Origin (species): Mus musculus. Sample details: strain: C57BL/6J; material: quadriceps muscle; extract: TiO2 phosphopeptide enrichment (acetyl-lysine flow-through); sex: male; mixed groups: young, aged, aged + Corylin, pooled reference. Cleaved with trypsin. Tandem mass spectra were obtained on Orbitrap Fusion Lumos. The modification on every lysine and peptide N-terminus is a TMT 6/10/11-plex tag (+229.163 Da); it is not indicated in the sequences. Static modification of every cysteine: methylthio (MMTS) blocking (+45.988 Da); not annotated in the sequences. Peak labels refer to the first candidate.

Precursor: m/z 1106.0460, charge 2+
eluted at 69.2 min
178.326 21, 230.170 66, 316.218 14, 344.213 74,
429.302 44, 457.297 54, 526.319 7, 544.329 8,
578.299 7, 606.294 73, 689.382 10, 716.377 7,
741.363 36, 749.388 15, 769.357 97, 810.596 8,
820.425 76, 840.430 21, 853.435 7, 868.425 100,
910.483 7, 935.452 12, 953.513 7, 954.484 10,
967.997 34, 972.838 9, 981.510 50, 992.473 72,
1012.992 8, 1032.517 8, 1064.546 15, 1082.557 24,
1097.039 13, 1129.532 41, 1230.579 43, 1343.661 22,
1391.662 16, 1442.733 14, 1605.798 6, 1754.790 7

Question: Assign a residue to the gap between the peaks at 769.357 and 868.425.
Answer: A gap of 99.068 fits valine (V), residue mass 99.068.

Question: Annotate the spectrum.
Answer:
  749.388 y4
  820.425 y5
  935.452 y6
  992.473 y7
  1129.532 y8
  1230.579 y9
  1343.661 y10
  1442.733 y11
  1605.798 y12
  1754.790 y13
  344.213 b1
  457.297 b2
  606.294 b3
  769.357 b4
  868.425 b5
  981.510 b6
  1082.557 b7
  1391.662 b10
  910.483 b12++
  967.997 b13++
  1032.517 b14++
  1064.546 b7-H2O
  316.218 a1
  429.302 a2
  578.299 a3
  741.363 a4
  840.430 a5
  953.513 a6
  1097.039 precursor-H2O++
  544.329 internal-DAK
  230.170 cleaved tag

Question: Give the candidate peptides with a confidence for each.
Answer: NICYVITHGDAKDQ[Deamidated]E
How sure: near certain, 99%

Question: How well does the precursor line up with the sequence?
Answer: m/z (calc) = 1106.0449; error = +1.0 ppm.